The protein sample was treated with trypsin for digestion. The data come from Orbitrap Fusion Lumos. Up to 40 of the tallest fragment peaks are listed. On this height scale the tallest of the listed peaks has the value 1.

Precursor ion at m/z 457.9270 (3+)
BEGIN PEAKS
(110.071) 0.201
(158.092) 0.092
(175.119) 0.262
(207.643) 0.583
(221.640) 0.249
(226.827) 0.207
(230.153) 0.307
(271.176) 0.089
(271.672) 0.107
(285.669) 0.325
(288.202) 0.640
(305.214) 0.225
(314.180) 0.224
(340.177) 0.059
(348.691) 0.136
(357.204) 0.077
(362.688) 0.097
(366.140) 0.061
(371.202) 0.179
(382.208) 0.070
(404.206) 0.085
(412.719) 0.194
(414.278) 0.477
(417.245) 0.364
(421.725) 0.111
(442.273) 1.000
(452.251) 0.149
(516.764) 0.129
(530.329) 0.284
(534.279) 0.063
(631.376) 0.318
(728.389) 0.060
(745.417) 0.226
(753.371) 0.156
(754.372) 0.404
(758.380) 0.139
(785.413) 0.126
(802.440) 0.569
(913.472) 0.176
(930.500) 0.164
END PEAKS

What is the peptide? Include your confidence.
1. (+304.21)-HQGNTIEIR [99%]

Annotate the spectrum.
175.119 [y1 +R], 288.202 [y2 +I], 417.245 [y3 +E], 530.329 [y4 +I], 631.376 [y5 +T], 745.417 [y6 +N], 802.440 [y7 +G], 930.500 [y8 +Q], 442.273 [b1 +(+304.21)-H], 221.640 [b1^2], 285.669 [b2^2 +Q], 314.180 [b3^2 +G], 371.202 [b4^2 +N], 421.725 [b5^2 +T], 158.092 [y1-NH3], 271.176 [y2-NH3], 728.389 [y6-NH3], 785.413 [y7-NH3], 913.472 [y8-NH3], 362.688 [b4-NH3^2], 412.719 [b5-H2O^2], 534.279 [b7-NH3^2], 414.278 [a1], 452.251 [prec-NH3^3], 110.071 [Imm-H], 305.214 [intact tag]